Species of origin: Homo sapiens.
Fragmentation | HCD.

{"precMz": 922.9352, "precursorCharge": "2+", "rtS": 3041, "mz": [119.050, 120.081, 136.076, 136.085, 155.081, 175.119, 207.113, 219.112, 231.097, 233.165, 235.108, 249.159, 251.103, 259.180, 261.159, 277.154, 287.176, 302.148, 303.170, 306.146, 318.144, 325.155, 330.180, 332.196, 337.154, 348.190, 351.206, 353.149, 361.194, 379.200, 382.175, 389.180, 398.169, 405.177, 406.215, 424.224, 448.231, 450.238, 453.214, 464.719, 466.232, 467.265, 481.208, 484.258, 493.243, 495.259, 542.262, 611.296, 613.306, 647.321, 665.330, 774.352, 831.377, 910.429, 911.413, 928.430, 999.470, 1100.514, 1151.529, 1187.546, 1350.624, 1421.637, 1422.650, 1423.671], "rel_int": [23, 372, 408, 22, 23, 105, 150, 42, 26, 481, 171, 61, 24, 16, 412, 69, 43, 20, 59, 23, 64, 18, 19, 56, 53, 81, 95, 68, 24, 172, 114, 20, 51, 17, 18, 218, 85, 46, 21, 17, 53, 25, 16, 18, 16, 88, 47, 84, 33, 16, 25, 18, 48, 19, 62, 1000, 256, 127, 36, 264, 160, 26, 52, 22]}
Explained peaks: 175.119 [y1]; 361.194 [y2]; 448.231 [y3]; 611.296 [y4]; 774.352 [y5]; 831.377 [y6]; 928.430 [y7]; 464.719 [y7^2]; 999.470 [y8]; 1100.514 [y9]; 1187.546 [y10]; 1350.624 [y11]; 1421.637 [y12]; 261.159 [b2]; 424.224 [b3]; 495.259 [b4]; 910.429 [y7-H2O]; 911.413 [y7-NH3]; 406.215 [b3-H2O]; 233.165 [a2]; 467.265 [a4]; 155.081 [internal PG]; 207.113 [internal YA-CO]; 235.108 [internal YA]; 249.159 [internal LY-CO]; 251.103 [internal YS]; 277.154 [internal LY]; 318.144 [internal PGY]; 348.190 [internal LYA]; 389.180 [internal APGY]; 398.169 [internal YAY]; 481.208 [internal PGYY]; 120.081 [imm(F)]; 136.076 [imm(Y)]
Best hit: FLYAYSTAPGYYSWR
Assignment confidence: 0.99
Mods: none
Chemical formula: C91H117N19O23
Precursor mass error: -0.6 ppm
Bonds covered: 13 of 14
Protein match: Caspase-3 (CASP3, P42574)
Organism: Homo sapiens
Residues the ladder does not order: F1-L2